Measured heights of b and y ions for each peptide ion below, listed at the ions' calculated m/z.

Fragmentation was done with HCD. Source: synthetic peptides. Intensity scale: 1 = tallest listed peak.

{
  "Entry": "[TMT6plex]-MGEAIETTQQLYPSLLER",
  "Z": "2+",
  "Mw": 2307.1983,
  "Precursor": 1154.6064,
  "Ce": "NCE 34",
  "masses": [175.119,361.211,418.232,547.275,618.312,714.414,731.396,860.439,877.478,961.486,990.562,1062.534,1118.620,1190.592,1318.651,1347.727,1431.735,1448.774,1577.817,1594.798],
  "heights": [0.670,0.420,0.200,0.770,0.760,1.000,0.840,0.920,0.580,0.350,0.280,0.260,0.300,0.180,0.360,0.200,0.340,0.310,0.440,0.230],
  "ion": ["y1","b1","b2","b3","b4","y6","b5","b6","y7","b7","y8","b8","y9","b9","b10","y11","b11","y12","y13","b12"]
}

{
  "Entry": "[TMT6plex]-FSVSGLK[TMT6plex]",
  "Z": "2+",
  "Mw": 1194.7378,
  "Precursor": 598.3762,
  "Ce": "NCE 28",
  "masses": [376.276,377.239,464.271,489.360,546.381,563.339,633.413,650.371,707.393,732.482,819.514,820.477],
  "heights": [0.570,0.860,0.560,0.120,0.420,0.680,1.000,0.360,0.120,0.330,0.820,0.380],
  "ion": ["y1","b1","b2","y2","y3","b3","y4","b4","b5","y5","y6","b6"]
}

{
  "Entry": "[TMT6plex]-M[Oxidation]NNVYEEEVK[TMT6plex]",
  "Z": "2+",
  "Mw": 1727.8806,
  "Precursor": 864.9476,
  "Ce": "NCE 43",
  "masses": [376.276,377.206,475.344,491.249,604.387,605.291,704.360,733.429,862.472,867.423,1025.535,1124.604,1238.647,1352.690],
  "heights": [1.000,0.080,0.440,0.020,0.180,0.070,0.030,0.170,0.110,0.020,0.130,0.030,0.020,0.010],
  "ion": ["y1","b1","y2","b2","y3","b3","b4","y4","y5","b5","y6","y7","y8","y9"]
}

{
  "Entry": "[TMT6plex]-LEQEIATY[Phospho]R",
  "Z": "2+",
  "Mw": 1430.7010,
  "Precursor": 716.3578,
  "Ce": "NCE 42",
  "masses": [175.119,343.254,418.149,472.297,519.196,590.233,600.355,703.317,729.398,832.360,842.482,913.519,1014.567,1089.461,1257.597],
  "heights": [0.680,0.470,0.140,0.440,0.110,0.250,0.350,0.290,1.000,0.040,0.250,0.200,0.050,0.040,0.110],
  "ion": ["y1","b1","y2","b2","y3","y4","b3","y5","b4","y6","b5","b6","b7","y8","b8"]
}

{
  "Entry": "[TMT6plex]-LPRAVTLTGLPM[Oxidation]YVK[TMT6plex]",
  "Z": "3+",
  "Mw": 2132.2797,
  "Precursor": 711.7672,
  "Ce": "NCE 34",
  "masses": [298.708,319.707,343.254,376.276,383.760,393.225,441.751,475.344,490.826,498.293,541.350,569.861,626.403,638.407,674.929,748.447,785.443,829.979,879.513,882.496,896.024,1081.693,1138.715,1251.799],
  "heights": [0.030,0.010,0.080,0.390,0.010,0.050,0.960,0.270,0.040,0.020,0.080,0.650,1.000,0.460,0.070,0.090,0.080,0.040,0.010,0.240,0.030,0.020,0.110,0.240],
  "ion": ["b3 2+","y3 2+","b1","y1","b5 2+","y4 2+","y5 2+","y2","b7 2+","y6 2+","b8 2+","b9 2+","b10 2+","y3","b11 2+","b12 2+","y4","b13 2+","b14 2+","y5","y14 2+","b8","b9","b10"]
}

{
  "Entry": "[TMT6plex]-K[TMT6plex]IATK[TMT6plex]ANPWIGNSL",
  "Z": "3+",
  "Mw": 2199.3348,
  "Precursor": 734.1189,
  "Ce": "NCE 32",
  "masses": [132.102,219.134,294.218,333.177,350.760,386.278,390.198,436.802,503.282,587.428,615.431,650.950,707.971,756.497,786.414,849.537,906.079,934.590,991.611,1035.127],
  "heights": [0.040,0.180,0.030,0.030,0.040,0.040,0.020,0.020,0.060,0.050,0.110,0.140,1.000,0.160,0.070,0.510,0.240,0.180,0.100,0.020],
  "ion": ["y1","y2","b1 2+","y3","b2 2+","b3 2+","y4","b4 2+","y5","b1","b5 2+","b6 2+","b7 2+","b8 2+","y7","b9 2+","b10 2+","b11 2+","b12 2+","b13 2+"]
}

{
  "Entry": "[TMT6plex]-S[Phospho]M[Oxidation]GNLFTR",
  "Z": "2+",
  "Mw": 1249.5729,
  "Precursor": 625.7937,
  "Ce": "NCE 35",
  "masses": [175.119,276.167,397.169,423.235,601.225,650.362,707.383,715.268,828.352,854.419,975.421],
  "heights": [1.000,0.220,0.420,0.250,0.040,0.100,0.490,0.150,0.110,0.080,0.030],
  "ion": ["y1","y2","b1","y3","b3","y5","y6","b4","b5","y7","b6"]
}

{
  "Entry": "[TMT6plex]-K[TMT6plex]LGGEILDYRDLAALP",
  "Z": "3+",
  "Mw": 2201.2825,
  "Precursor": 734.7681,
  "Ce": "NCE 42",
  "masses": [116.071,229.155,294.218,350.760,379.270,407.781,472.302,528.845,585.387,587.428,642.900,700.512,724.432,757.534,859.996,916.538,918.504,943.598,952.056,987.575,1056.682,1284.793],
  "heights": [0.860,0.090,0.160,0.080,0.110,0.090,0.540,0.280,0.230,0.270,1.000,0.050,0.080,0.040,0.200,0.070,0.380,0.140,0.290,0.130,0.060,0.150],
  "ion": ["y1","y2","b1 2+","b2 2+","b3 2+","b4 2+","b5 2+","b6 2+","b7 2+","b1","b8 2+","b2","b9 2+","b3","b11 2+","b12 2+","y8","b5","b13 2+","b14 2+","b6","b8"]
}

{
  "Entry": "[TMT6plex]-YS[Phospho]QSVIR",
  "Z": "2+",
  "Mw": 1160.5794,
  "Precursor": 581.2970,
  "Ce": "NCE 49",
  "masses": [175.119,288.203,387.271,393.234,474.303,602.362],
  "heights": [1.000,0.120,0.060,0.210,0.060,0.040],
  "ion": ["y1","y2","y3","b1","y4","y5"]
}

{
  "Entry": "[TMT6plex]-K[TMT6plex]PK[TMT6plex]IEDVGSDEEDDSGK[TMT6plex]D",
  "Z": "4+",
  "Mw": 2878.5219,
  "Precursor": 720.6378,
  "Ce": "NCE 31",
  "masses": [134.045,294.218,318.182,347.918,375.695,385.612,428.627,433.209,466.969,491.303,497.730,499.992,518.999,521.373,548.010,548.324,577.915,586.352,587.428,629.366,635.356,642.436,672.380,699.950,710.723,749.065,750.383,778.076,797.083,821.511,865.410,879.024,943.546,994.453,1008.067,1065.580,1123.094,1481.644],
  "heights": [0.050,0.150,0.100,0.010,0.020,0.020,0.070,0.010,0.580,0.230,0.010,0.120,0.100,0.020,0.090,0.800,0.030,1.000,0.070,0.770,0.580,0.060,0.700,0.350,0.700,0.680,0.310,0.120,0.020,0.070,0.290,0.240,0.200,0.080,0.100,0.080,0.070,0.010],
  "ion": ["y1","b1 2+","y4 2+","b3 3+","y5 2+","b4 3+","b5 3+","y6 2+","b6 3+","y2","y7 2+","b7 3+","b8 3+","b3 2+","b9 3+","y3","b4 2+","b10 3+","b1","b11 3+","y4","b5 2+","b12 3+","b6 2+","b13 3+","b14 3+","y5","b15 3+","b16 3+","b9 2+","y6","b10 2+","b11 2+","y7","b12 2+","b13 2+","b14 2+","y12"]
}

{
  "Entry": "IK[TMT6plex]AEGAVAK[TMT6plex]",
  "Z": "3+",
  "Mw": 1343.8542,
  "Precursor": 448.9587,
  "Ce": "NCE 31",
  "masses": [271.697,273.694,336.218,364.729,376.276,400.247,447.313,471.349,542.386,546.381,616.392,617.418,671.429,674.440,728.450,799.488,803.482],
  "heights": [0.020,0.040,0.010,0.020,0.420,0.040,1.000,0.170,0.120,0.350,0.050,0.070,0.100,0.220,0.060,0.200,0.020],
  "ion": ["b3 2+","y3 2+","b4 2+","b5 2+","y1","b6 2+","y2","b2","b3","y3","y8 2+","y4","b4","y5","b5","b6","y6"]
}

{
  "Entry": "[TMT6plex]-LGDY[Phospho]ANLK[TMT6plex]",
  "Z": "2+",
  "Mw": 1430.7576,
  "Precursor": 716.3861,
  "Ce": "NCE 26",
  "masses": [343.254,376.276,400.276,489.360,515.303,603.403,674.440,758.332,917.469,943.412,1032.496,1056.496,1089.518],
  "heights": [0.890,0.610,0.180,0.220,1.000,0.090,0.090,0.080,0.540,0.110,0.080,0.120,0.330],
  "ion": ["b1","y1","b2","y2","b3","y3","y4","b4","y5","b6","y6","b7","y7"]
}